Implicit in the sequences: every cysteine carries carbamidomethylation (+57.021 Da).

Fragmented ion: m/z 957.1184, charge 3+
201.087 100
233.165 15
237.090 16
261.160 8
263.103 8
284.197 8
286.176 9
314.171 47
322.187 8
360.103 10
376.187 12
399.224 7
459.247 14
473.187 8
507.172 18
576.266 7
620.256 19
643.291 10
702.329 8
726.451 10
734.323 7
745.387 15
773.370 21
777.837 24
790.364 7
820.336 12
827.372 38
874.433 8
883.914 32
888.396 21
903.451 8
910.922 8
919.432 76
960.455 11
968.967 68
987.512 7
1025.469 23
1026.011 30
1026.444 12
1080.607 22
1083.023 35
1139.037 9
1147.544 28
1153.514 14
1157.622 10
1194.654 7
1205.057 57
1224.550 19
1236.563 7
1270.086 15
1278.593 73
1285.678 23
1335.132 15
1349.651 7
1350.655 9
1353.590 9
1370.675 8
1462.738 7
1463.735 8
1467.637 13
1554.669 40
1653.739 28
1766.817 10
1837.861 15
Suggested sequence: AEIFDEDIVAIVSNEAQHDANEHFR (very strong, 99%)
Modifications: none
Molecular formula: C124H185N35O44
Cleavages seen: 20 of 24
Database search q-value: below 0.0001
Residues whose order the peaks leave open: A1-E2, Q17-H18, N21-E22, F24-R25
Assignments:
ion	m/z
y2	322.187
y3	459.247
y5	702.329
y6	773.370
y7	888.396
y9	1153.514
y10	1224.550
y11	1353.590
y12	1467.637
y12++	734.323
y13	1554.669
y13++	777.837
y14	1653.739
y14++	827.372
y15	1766.817
y15++	883.914
y16	1837.861
y16++	919.432
y17++	968.967
y19++	1083.023
y20++	1147.544
y21++	1205.057
y22++	1278.593
y23++	1335.132
b2	201.087
b3	314.171
b5	576.266
b7	820.336
y16-NH3++	910.922
y17-NH3++	960.455
y20-NH3++	1139.037
y22-NH3++	1270.086
a3	286.176
int(IF-CO)	233.165
int(IF)	261.160
int(FD)	263.103
int(IVA)	284.197
int(DED)	360.103
int(IFD)	376.187
int(DIVA)	399.224
int(DEDI)	473.187
int(FDED)	507.172
Probable second peptide in the scan: STLLNVGAGLLEPSSGEIR, 2+, precursor 957.02. Ions: y7 745.387, y8 874.433, y9 987.512, y11 1157.622, y13 1285.678

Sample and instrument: Species sampled: Cupriavidus necator H16. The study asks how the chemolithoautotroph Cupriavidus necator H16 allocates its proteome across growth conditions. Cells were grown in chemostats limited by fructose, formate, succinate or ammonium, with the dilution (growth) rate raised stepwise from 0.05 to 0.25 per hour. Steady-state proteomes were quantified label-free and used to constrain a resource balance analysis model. Conditions of this sample: strain: H16 (DSM 428); genome: GCA_000009285.2; material: whole cells; setting: chemostat steady state; medium: minimal medium, ammonium limitation (fructose carbon source); dilution rate: 0.25 per hour. Protease: trypsin. The instrument was Q Exactive HF, and the fragmentation method was HCD.